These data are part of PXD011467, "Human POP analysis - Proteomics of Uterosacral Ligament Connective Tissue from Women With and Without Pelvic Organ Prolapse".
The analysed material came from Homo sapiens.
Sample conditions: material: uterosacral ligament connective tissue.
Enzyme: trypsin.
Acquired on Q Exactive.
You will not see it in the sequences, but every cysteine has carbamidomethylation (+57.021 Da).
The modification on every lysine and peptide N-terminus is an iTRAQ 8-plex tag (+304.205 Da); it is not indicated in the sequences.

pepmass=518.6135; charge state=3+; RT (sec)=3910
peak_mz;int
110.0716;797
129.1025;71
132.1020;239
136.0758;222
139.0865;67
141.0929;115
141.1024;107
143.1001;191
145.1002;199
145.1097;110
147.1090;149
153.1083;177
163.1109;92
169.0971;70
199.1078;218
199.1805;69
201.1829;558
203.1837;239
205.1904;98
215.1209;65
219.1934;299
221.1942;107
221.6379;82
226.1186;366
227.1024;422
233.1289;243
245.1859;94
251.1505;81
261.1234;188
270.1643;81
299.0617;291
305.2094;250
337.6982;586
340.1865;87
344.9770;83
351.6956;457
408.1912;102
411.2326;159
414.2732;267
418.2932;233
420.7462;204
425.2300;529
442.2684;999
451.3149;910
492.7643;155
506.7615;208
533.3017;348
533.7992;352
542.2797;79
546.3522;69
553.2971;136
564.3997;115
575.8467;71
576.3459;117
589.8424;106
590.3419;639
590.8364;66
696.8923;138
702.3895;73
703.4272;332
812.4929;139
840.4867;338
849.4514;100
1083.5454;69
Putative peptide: HPYFYAPELL (99%)
Calculated mass: 1552.8233 Da
Precursor error: -3.0 ppm
Share of listed intensity explained: 32%
Bonds covered: 8 of 9
Peptide ends: one end was not made by the enzyme
Order not shown by the fragments: P7-E8
Assignments: 442.27 (b1); 110.07 (Imm-H); 425.23 (b4^2+); 351.70 (b3^2+); 414.27 (a1); 305.21 (whole tag); 132.10 (y1); 136.08 (Imm-Y); 506.76 (b5^2+); 408.19 (PYF internal); 849.45 (b4); 245.19 (y2); 340.19 (PEL internal); 221.64 (b1^2+); 270.16 (b2^2+); 542.28 (b6^2+); 702.39 (b3); 1083.55 (b6)